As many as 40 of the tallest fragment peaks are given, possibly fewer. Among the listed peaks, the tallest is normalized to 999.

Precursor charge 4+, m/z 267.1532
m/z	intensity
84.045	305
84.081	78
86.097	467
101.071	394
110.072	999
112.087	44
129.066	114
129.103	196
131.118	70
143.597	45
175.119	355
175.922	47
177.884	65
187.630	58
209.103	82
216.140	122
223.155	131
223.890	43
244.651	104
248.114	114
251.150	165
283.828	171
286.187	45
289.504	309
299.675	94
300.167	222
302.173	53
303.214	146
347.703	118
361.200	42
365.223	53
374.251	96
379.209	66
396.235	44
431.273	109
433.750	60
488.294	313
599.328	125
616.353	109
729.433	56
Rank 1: AGAHLQGGAKR [0.99]
Formula: C44H76N18O13; Calculated monoisotopic mass: 1064.5839 Da; Precursor error: -0.2 ppm; Matched intensity: 83%; Bond coverage: 9 of 10; Source protein: Glyceraldehyde-3-phosphate dehydrogenase (GAPDH, P04406); Position in protein: 108-118; Species: Homo sapiens
Fragment matches:
ion	m/z
imm. Q-17	84.045
imm. K-17	84.081
imm. L/I	86.097
a2	101.071
imm. H	110.072
imm. R-17	112.087
b2	129.066
y2-17^2	143.597
y1	175.119
y3^2	187.630
internal-AH	209.103
y4^2	216.140
internal-HL-28	223.155
y5^2	244.651
internal-HL	251.150
y2-17	286.187
y8^3	289.504
y6-17^2	300.167
y2	303.214
y7^2	365.223
y3	374.251
internal-HLQ	379.209
y4	431.273
y8^2	433.750
y5	488.294
y6-17	599.328
y6	616.353
y7	729.433

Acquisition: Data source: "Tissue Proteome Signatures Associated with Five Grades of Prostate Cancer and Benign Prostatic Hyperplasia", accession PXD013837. Biological source: Homo sapiens. Label-free proteomics profiled prostate tissues from prostate cancer patients across five Gleason-based grades relative to benign prostatic hyperplasia to find proteins that separate low and high grade disease. This deposit contains only the five benign prostatic hyperplasia tissues. The sample: material: prostate tissue; clinical group: benign prostatic hyperplasia. Digestion protease: trypsin. The fragmentation method was HCD, and the measurements were made on Q Exactive.